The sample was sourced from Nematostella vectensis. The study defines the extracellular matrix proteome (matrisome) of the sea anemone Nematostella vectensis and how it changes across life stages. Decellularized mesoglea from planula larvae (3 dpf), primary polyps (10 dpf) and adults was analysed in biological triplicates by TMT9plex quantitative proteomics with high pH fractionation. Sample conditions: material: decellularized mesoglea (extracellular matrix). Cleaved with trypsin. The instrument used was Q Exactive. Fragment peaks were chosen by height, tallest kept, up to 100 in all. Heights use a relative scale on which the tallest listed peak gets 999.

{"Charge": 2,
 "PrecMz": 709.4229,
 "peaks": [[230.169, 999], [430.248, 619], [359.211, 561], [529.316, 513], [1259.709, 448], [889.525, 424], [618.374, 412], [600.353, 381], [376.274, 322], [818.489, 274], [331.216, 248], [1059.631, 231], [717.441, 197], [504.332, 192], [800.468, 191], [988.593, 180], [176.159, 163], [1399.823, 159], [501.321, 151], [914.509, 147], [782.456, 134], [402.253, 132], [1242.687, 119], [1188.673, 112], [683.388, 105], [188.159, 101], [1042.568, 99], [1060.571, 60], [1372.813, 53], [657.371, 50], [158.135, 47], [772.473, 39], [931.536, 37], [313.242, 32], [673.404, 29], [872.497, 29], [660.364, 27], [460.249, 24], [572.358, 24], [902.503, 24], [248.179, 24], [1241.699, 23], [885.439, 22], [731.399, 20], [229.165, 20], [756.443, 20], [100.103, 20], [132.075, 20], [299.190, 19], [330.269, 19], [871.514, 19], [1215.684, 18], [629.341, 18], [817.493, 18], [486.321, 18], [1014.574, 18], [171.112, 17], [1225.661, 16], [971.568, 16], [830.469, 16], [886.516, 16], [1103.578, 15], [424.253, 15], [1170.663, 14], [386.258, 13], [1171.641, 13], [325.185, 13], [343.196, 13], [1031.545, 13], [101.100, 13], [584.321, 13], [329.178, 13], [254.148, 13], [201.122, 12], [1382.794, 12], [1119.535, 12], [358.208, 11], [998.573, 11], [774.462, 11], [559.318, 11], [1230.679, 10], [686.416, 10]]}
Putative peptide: [TMT6plex]-EAVATVNQK[TMT6plex]
P(correct): 0.99
Modifications: a TMT 6/10/11-plex tag on the N-terminus and a TMT 6/10/11-plex tag on K9
Molecular formula: C56[13C]8H110N14[15N]2O19
Monoisotopic mass: 1416.8342 Da
Mass error: -2.1 ppm
Share of listed intensity explained: 77%
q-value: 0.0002
From protein: Tropomyosin (NEMVEDRAFT_v1g109978, A7S9G3)
Protein positions: 108-116
Observed mass: 1416.831 Da
Residues the ladder does not order: none
Ion assignments:
376.274 y1+
504.332 y2+
618.374 y3+
717.441 y4+
818.489 y5+
889.525 y6+
988.593 y7+
1059.631 y8+
359.211 b1+
430.248 b2+
529.316 b3+
600.353 b4+
800.468 b6+
914.509 b7+
1042.568 b8+
486.321 y2-H2O+
871.514 y6-H2O+
872.497 y6-NH3+
971.568 y7-NH3+
683.388 b5-H2O+
782.456 b6-H2O+
331.216 a1+
402.253 a2+
501.321 a3+
572.358 a4+
772.473 a6+
886.516 a7+
1014.574 a8+
171.112 int(AV)
201.122 int(TV)
343.196 int(AVAT)
230.169 whole tag